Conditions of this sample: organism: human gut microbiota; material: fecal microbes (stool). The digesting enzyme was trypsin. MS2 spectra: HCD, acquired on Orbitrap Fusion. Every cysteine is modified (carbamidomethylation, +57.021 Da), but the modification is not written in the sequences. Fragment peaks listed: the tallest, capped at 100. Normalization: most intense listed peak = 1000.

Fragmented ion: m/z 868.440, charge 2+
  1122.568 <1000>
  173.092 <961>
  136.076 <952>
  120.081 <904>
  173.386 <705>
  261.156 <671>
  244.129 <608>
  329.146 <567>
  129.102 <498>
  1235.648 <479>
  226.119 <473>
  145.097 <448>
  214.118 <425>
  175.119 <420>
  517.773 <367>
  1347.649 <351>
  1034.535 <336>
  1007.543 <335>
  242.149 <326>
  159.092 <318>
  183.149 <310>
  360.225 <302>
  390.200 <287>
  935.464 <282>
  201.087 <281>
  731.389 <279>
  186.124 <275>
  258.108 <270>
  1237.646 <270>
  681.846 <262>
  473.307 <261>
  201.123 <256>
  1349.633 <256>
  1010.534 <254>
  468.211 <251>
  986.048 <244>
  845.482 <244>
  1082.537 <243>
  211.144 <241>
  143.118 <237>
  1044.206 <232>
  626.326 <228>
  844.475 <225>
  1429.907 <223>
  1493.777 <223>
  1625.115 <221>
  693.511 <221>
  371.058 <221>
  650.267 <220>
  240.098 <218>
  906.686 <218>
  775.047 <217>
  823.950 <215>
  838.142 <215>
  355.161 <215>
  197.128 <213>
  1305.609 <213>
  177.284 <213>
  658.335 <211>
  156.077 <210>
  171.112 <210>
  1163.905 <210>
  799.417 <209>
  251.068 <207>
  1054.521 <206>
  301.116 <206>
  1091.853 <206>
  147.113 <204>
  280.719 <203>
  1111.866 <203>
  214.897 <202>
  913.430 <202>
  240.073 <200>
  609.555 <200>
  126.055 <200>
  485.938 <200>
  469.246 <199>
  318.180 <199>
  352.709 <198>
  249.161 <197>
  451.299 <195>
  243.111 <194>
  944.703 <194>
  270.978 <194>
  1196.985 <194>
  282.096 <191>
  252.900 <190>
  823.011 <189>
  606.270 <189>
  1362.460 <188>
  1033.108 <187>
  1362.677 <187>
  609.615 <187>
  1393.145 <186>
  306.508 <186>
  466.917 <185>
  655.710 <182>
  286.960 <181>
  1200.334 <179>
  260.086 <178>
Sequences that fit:
  TAAEQIDYLEELVNK (99%)
Modified residues: none | Calculated monoisotopic mass: 1734.8676 Da | Bonds covered: 11 of 14 | Observed mass: 1734.865 Da
Annotation:
- y1-H2O, 129.10
- imm. Y, 136.08
- a2, 145.10
- y1, 147.11
- b2, 173.09
- b3-H2O, 226.12
- b3, 244.13
- y2, 261.16
- int AEQ, 329.15
- b4-H2O, 355.16
- y3, 360.23
- y4, 473.31
- y6, 731.39
- y7, 844.48
- y7 isotope, 845.48
- y8, 1007.54
- y9, 1122.57
- y10, 1235.65